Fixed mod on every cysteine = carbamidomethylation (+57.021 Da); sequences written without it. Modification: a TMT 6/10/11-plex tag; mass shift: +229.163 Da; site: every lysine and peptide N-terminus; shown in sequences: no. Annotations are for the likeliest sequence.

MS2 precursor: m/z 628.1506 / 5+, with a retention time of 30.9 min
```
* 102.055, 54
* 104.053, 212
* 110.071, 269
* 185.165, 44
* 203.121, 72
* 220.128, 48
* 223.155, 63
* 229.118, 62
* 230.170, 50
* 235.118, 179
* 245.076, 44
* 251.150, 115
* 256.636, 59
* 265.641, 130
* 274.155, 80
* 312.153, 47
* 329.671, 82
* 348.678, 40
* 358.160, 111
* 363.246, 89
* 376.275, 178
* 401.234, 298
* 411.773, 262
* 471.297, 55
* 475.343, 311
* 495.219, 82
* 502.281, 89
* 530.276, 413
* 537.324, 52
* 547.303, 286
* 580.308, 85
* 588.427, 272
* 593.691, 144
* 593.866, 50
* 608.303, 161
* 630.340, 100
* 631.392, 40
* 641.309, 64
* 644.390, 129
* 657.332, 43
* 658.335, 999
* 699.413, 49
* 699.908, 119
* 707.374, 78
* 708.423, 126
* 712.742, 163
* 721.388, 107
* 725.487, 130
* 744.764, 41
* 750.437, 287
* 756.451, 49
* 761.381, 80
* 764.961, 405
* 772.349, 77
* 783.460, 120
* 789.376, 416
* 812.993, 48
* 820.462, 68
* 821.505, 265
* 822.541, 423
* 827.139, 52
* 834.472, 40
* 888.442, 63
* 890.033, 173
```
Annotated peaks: y1+ at 376.275, y2+ at 475.343, y3+ at 588.427, y4+ at 725.487, y4++ at 363.246, y5+ at 822.541, y5++ at 411.773, y7++ at 537.324, y8++ at 593.866, y9++ at 644.390, y10++ at 708.423, y11++ at 764.961, y12++ at 821.505, y13++ at 890.033, y13+++ at 593.691, y14+++ at 631.392, y16+++ at 712.742, y17+++ at 750.437, y18+++ at 783.460, y19+++ at 827.139, b2+ at 401.234, b3+ at 530.276, b4+ at 658.335, b5+ at 789.376, b6+ at 888.442, y10-H2O++ at 699.413, y10-NH3++ at 699.908, y11-NH3++ at 756.451, y12-NH3++ at 812.993, b4-NH3+ at 641.309, b5-NH3+ at 772.349, a3+ at 502.281, a4+ at 630.340, a5+ at 761.381, int. LH-CO at 223.155, int. LD at 229.118, int. HP at 235.118, int. DE at 245.076, int. LH at 251.150, int. LDE at 358.160, int. DELH at 495.219, imm E at 102.055, imm M at 104.053, imm H at 110.071, whole tag at 230.170
Interpretation: GNEQMVLDELHLLQTLNHPHIVK (0.99)
Modifications: only the fixed ones; Precursor error: -3.3 ppm; Share of listed intensity explained: 83%; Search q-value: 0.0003; From protein: calcium/calmodulin-dependent protein kinase (CTHT_0057770, G0SCM6); Order not fixed by the main ion series: G1-N2, D8-E9, N17-H18

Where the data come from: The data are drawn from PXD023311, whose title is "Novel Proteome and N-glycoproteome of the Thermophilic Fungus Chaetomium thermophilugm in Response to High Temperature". Species of origin: Thermochaetoides thermophila. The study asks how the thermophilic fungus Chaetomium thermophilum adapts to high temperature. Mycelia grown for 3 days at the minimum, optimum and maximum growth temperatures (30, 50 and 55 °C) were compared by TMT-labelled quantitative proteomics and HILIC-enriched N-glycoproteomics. Conditions of this sample: strain: CGMCC 3.17990; material: mycelium; medium: CCM medium; time: 3 days growth; temperature: 30, 50 and 55 °C mixed in one TMT set; fraction: 7. Digest: trypsin. Run on Q Exactive Plus, fragmented with HCD.